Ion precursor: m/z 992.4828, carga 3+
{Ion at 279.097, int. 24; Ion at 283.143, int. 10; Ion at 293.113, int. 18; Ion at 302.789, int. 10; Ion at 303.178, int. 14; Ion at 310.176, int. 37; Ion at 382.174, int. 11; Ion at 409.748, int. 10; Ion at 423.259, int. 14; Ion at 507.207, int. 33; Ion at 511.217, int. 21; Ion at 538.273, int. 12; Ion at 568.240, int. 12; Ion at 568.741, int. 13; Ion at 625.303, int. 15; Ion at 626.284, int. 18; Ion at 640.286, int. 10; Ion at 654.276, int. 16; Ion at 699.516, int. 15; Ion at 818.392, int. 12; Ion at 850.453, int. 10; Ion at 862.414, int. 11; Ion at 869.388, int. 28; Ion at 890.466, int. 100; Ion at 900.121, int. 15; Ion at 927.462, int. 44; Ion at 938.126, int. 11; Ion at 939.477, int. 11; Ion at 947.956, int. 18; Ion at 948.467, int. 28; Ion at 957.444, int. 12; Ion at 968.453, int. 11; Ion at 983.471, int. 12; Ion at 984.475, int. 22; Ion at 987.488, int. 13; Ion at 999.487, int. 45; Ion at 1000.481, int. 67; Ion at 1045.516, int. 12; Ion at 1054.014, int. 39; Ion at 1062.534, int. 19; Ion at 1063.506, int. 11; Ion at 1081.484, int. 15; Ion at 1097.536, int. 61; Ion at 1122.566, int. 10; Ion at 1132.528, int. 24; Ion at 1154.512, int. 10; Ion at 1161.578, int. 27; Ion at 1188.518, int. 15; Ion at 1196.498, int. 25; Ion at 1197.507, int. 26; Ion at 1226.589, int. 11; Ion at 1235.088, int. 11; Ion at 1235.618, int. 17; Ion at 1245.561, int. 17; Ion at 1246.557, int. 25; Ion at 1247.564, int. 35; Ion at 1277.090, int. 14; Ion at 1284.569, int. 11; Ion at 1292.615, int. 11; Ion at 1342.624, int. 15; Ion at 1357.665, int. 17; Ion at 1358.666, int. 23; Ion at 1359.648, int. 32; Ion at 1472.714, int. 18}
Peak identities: y2 (310.176), y3 (423.259), y7 (850.453), y9 (1062.534), y15^2 (890.466), y18^2 (1054.014), y19^2 (1097.536), y20^2 (1161.578), y22^2 (1292.615), y24^3 (938.126), b2 (279.097), b4 (507.207), b5 (654.276), b7 (869.388), b9 (1081.484), b10 (1196.498), b16^2 (957.444), b22^2 (1277.090), y8-NH3 (948.467), y9-NH3 (1045.516), y16-NH3^2 (939.477), y21-NH3^2 (1226.589), a5 (626.284), b10+i (1197.507)
Interpretation: YDLDFKSPDDPSRYITPDQLADLYK (confidence 99%)
Modified residues: none
Chemical formula: C135H199N31O45
Calculated monoisotopic mass: 2974.4236 Da
Precursor mass error: +1.0 ppm
Organism: Mus musculus
Observed mass: 2974.427 Da

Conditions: The sample was prepared from Mus musculus. Recorded for this sample: strain: NRAS-mutated mouse melanoma cells; material: cultured melanoma cells; medium: HAM F-12 with 10% fetal bovine serum; extract: anti-ARAF immunoprecipitation, on-bead tryptic digest. Digestion: trypsin. Fragment spectra were generated by HCD and measured on Q Exactive HF-X.